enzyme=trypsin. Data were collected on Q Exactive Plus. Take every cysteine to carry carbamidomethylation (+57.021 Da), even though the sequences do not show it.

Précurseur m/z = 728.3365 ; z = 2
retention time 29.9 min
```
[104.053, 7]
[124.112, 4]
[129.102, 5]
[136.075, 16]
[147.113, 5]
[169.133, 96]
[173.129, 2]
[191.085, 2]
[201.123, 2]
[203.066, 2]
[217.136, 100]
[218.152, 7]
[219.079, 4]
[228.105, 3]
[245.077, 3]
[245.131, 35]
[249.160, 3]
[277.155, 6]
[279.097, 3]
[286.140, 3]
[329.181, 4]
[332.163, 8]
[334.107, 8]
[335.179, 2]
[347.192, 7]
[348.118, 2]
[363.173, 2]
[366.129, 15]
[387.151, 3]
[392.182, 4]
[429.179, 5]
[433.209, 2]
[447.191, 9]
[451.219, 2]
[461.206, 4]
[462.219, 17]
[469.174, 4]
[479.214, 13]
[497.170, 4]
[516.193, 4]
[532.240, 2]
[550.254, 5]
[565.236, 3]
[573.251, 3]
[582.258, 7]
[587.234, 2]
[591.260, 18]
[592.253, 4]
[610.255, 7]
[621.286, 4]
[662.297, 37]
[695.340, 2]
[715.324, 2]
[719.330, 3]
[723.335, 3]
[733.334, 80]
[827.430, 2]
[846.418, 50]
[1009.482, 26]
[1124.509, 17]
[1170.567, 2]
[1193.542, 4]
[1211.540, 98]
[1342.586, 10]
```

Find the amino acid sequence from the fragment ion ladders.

The uncharged mass of the precursor at m/z 728.3365 (2+) is 1454.658 Da.

y series | from C-terminus | start H2O + H+ (19.018):
y1 147.113: +128.095 = K
y2 218.152: +71.039 = A
y3 347.192: +129.040 = E
y4 462.219: +115.027 = D
y5 591.260: +129.041 = E
y6 662.297: +71.037 = A
y7 733.334: +71.037 = A
y8 846.418: +113.084 = L/I
y9 1009.482: +163.064 = Y
y10 1124.509: +115.027 = D
y11 1211.540: +87.031 = S
y12 1342.586: +131.046 = M
Difference between MH+ and the last y ion: 113.08 = L/I

b ladder (N-terminus first), start = proton (1.007):
b2 245.131: +244.124 = perhaps F + P, or L/I + M (order unknown)
b3 332.163: +87.032 = S
b4 447.191: +115.028 = D
b5 610.255: +163.064 = Y
b6 723.335: +113.080 = L/I

The peptide assignment is LMSDYLAAEDEAK, for which the calculated mass is 1454.660 Da. Telling L from I takes more than these masses.

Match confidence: confident, 99%
Assignments: 104.05 [imm M], 129.10 [y1-H2O], 136.08 [imm Y], 147.11 [y1], 191.09 [internal MS-CO], 201.12 [y2-NH3], 203.07 [internal SD], 217.14 [a2], 218.15 [y2], 219.08 [internal MS], 245.08 [internal ED], 245.13 [b2], 249.16 [internal YL-CO], 277.16 [internal YL], 279.10 [internal DY], 329.18 [y3-H2O], 332.16 [b3], 334.11 [internal MSD], 347.19 [y3], 348.12 [internal SDY-H2O], 366.13 [internal SDY], 387.15 [internal AAED], 392.18 [internal DYL], 429.18 [b4-H2O], 447.19 [b4], 462.22 [y4], 479.21 [internal SDYL], 497.17 [internal MSDY], 573.25 [y5-H2O], 582.26 [a5], 591.26 [y5], 610.26 [b5], 662.30 [y6], 695.34 [a6], 715.32 [y7-H2O], 719.33 [prec-H2O²⁺], 723.34 [b6], 733.33 [y7], 846.42 [y8], 1009.48 [y9], 1124.51 [y10], 1211.54 [y11], 1342.59 [y12]